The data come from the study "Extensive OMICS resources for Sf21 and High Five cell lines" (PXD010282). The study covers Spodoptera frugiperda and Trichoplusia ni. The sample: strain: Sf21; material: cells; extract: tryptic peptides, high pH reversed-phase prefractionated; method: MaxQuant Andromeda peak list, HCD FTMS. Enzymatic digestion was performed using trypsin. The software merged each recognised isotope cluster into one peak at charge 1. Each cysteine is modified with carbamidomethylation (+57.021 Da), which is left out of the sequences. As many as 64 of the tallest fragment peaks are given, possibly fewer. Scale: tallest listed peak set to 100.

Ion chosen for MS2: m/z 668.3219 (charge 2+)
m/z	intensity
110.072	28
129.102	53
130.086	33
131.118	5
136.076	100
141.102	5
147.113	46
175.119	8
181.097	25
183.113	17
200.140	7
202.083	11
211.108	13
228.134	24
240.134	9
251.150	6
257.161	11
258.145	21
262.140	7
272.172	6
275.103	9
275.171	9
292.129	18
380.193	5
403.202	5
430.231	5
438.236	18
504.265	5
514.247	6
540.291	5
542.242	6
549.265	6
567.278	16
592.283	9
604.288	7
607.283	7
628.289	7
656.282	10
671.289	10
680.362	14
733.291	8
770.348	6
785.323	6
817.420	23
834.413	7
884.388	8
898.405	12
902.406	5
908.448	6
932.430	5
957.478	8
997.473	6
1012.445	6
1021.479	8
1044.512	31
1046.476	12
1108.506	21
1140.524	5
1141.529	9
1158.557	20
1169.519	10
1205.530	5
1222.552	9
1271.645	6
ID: INSGM(ox)HLEYQK (very strong, 99%)
Chemical formula: C57H90N16O19S
Mass error: +0.3 ppm
Matched intensity: 72%
Bonds covered: 9 of 10
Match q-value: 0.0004
Measured neutral mass: 1334.629 Da
Order not shown by the fragments: G4-M5
Annotated peaks:
* 110.072 = imm H
* 129.102 = y1-H2O+
* 130.086 = y1-NH3+
* 136.076 = imm Y
* 147.113 = y1+
* 200.140 = a2+
* 202.083 = int NS
* 211.108 = b2-NH3+
* 228.134 = b2+
* 251.150 = int HL
* 257.161 = y2-H2O+
* 258.145 = y2-NH3+
* 275.171 = y2+
* 292.129 = int YQ
* 380.193 = int HLE
* 438.236 = y3+
* 549.265 = y4-H2O+
* 567.278 = y4+
* 592.283 = b6-CH4SO+
* 628.289 = a6+
* 656.282 = b6+
* 680.362 = y5+
* 817.420 = y6+
* 834.413 = b8-CH4SO+
* 898.405 = b8+
* 957.478 = y8-CH4SO+
* 997.473 = b9-CH4SO+
* 1021.479 = y8+
* 1044.512 = y9-CH4SO+
* 1108.506 = y9+
* 1158.557 = y10-CH4SO+
* 1205.530 = y10-NH3+
* 1222.552 = y10+